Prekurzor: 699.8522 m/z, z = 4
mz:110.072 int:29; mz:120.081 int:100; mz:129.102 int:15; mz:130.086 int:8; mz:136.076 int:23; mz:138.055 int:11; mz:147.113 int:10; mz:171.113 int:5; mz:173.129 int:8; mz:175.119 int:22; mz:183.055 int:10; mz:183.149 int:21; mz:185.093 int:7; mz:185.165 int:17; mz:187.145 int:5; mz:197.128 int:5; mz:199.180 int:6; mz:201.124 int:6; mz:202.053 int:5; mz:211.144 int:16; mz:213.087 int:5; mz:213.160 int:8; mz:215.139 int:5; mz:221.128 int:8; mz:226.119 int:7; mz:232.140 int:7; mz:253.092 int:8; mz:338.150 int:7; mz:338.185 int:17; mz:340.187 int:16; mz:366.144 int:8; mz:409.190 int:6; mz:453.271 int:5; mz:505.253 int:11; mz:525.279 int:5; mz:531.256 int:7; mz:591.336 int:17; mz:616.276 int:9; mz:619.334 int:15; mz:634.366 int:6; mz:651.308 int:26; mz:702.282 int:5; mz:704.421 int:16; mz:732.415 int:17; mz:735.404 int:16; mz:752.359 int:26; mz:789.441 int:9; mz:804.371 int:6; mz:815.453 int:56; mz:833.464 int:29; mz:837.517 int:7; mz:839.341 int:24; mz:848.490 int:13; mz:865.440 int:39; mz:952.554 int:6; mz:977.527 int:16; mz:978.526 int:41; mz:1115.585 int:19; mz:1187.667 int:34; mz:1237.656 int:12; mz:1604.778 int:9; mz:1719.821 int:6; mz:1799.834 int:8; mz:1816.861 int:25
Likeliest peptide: DHRPLITFPDNNNFHIITPSEYR
Reliability: almost certain, 99%
Competing matches: -
Modified residues: none; Monoisotopic mass: 2795.3780 Da; Cleavages seen: 15 of 22; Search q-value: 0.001
Peaks accounted for: 120.081 [F immonium], 815.453 [b7-H2O], 978.526 [y8], 865.440 [y7], 833.464 [b7], 110.072 [H immonium], 651.308 [y5], 752.359 [y6], 1816.861 [y15], 136.076 [Y immonium], 175.119 [y1], 183.149 [internal-PL-CO], 1115.585 [y9], 338.185 [y2], 591.336 [a5], 732.415 [b6], 704.421 [a6], 211.144 [internal-PL], 619.334 [b5], 1604.778 [y13], 1799.834 [y15-NH3], 253.092 [b2], 185.093 [internal-PS], 1719.821 [y14], 409.190 [b3], 215.139 [internal-IT], 197.128 [internal-IT-H2O], 187.145 [internal-IT-CO], 213.087 [internal-PD], 702.282 [internal-PDNNNF]

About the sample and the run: The study's record names Spodoptera frugiperda and Trichoplusia ni. The sample: strain: Sf21; material: cells; extract: tryptic peptides, high pH reversed-phase prefractionated; method: MaxQuant Andromeda peak list, HCD FTMS. Protease used: trypsin. The peak lists were processed by MaxQuant, which moves fragments of known charge to their 1+ m/z.